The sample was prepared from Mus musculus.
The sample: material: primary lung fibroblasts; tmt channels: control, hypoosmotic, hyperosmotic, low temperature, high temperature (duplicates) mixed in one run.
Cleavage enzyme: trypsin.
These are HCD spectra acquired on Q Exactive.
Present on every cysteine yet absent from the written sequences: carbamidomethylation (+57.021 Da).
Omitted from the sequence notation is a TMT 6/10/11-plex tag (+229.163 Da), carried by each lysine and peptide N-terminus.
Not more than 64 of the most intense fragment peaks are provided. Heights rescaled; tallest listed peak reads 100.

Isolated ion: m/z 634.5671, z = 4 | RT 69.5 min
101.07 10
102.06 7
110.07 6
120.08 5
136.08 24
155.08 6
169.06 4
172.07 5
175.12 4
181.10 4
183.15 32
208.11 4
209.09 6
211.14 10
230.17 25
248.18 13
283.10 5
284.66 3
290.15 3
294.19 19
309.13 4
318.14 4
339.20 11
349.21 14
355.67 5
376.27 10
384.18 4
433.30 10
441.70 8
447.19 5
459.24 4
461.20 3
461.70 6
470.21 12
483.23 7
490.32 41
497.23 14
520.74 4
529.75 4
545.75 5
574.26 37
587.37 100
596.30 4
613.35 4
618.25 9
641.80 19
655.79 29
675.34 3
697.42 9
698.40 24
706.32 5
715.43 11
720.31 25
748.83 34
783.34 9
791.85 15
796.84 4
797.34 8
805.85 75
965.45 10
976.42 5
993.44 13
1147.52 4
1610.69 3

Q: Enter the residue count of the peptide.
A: 19 residues.

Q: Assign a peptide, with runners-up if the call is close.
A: RCESCAPGYEGNPIQPGGK
Certainty: confident, 99%

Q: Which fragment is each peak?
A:
* 376.27 = y1
* 433.30 = y2
* 490.32 = y3
* 587.37 = y4
* 294.19 = y4²⁺
* 715.43 = y5
* 675.34 = b3
* 461.70 = b5²⁺
* 993.44 = b6
* 497.23 = b6²⁺
* 545.75 = b7²⁺
* 1147.52 = b8
* 574.26 = b8²⁺
* 655.79 = b9²⁺
* 720.31 = b10²⁺
* 748.83 = b11²⁺
* 1610.69 = b12
* 805.85 = b12²⁺
* 698.40 = y5-NH3
* 976.42 = b6-NH3
* 796.84 = b12-H2O²⁺
* 797.34 = b12-NH3²⁺
* 965.45 = a6
* 155.08 = internal PG
* 172.07 = internal GN
* 183.15 = internal PI-CO
* 211.14 = internal PI
* 318.14 = internal PGY
* 339.20 = internal PIQ
* 447.19 = internal PGYE
* 618.25 = internal PGYEGN
* 101.07 = immonium Q
* 102.06 = immonium E
* 136.08 = immonium Y
* 230.17 = cleaved tag

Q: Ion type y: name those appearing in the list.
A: y1, y2, y3, y4 and y5.

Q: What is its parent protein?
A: Basement membrane-specific heparan sulfate proteoglycan core protein (Hspg2, Q05793), residues 850 to 868.

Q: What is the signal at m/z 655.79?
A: The identity of the m/z 655.79 peak is b9²⁺: the first 9 residues (RCESCAPGY), charge 2+.